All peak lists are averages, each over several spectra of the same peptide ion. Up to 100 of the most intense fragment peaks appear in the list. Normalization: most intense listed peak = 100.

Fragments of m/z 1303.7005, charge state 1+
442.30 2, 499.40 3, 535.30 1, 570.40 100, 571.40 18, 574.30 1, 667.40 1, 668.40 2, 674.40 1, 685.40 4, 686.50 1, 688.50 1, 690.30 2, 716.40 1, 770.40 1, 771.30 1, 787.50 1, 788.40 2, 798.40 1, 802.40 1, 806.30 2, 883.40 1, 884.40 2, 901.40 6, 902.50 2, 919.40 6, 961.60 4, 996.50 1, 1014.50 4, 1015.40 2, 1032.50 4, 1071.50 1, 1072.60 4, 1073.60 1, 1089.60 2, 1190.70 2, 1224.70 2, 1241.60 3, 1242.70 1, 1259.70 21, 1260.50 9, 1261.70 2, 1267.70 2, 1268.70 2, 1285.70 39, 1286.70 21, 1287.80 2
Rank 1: ITQYLDAGGIPR
Confidence: 0.99
Modified residues: none
Cleavages seen: 4 of 11
From protein: Calcium/calmodulin-dependent protein kinase type II subunit alpha (Camk2a, P11275)
Organism: Rattus norvegicus
Stretches of unproven order: I1-T2, Y4-L5, A7-R12
Fragment ions:
570.40 → y6
571.40 → y6 isotope
685.40 → y7
686.50 → y7 isotope
901.40 → b9-H2O
902.50 → b9-H2O isotope
961.60 → y9
1014.50 → b10-H2O
1015.40 → b10-H2O isotope
1089.60 → y10
1285.70 → prec-H2O

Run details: The sample comes from Rattus norvegicus. Fragmented using CID. Fragment tolerance: 0.5 m/z.